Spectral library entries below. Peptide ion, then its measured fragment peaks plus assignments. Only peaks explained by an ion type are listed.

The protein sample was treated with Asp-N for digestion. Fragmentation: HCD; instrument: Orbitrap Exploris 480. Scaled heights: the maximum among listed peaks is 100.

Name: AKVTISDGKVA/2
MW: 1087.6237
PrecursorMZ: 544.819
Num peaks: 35
183.1128 10 b2-NH3
189.1234 23 y2
200.1393 100 b2
271.2127 5 a3
281.1972 25 b3-H2O
282.1812 6 b3-NH3
285.1920 6 internal-GKV
299.2078 45 b3
301.1508 10 internal-DGK
317.2184 8 y3
329.2183 4 internal-KVT
357.2130 9 y4-NH3
374.2397 17 y4
382.2448 4 b4-H2O
388.1828 23 internal-SDGK
400.2191 5 internal-DGKV
400.2555 12 b4
417.1979 4 internal-TISD
485.3442 6 a5
489.2669 8 y5
491.2902 4 b10-H2O++
495.3286 9 b5-H2O
500.2951 9 b10++
509.3024 9 y10++
513.3398 14 b5
576.2990 31 y6
689.3835 16 y7
715.3997 9 b7
754.4095 4 b8-H2O
772.4160 14 b8
790.4311 51 y8
871.4891 5 y9-H2O
882.5030 4 b9-H2O
889.4988 44 y9
900.5153 25 b9
Estimated confidence: very high

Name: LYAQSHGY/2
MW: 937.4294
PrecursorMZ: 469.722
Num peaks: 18
136.0759 100 immonium Y
195.0880 3 internal-HG
197.1035 4 internal-SH-CO
200.1036 2 internal-AQ
225.0984 17 internal-SH
249.1597 63 a2
277.1546 16 b2
282.1200 5 internal-SHG
348.1916 2 b3
376.1618 27 y3
424.1942 11 internal-AQSH
463.1937 22 y4
573.2398 3 y5-H2O
574.2298 6 y5-NH3
591.2535 6 y5
644.2797 6 y6-H2O
662.2896 57 y6
825.3530 24 y7
Estimated confidence: very high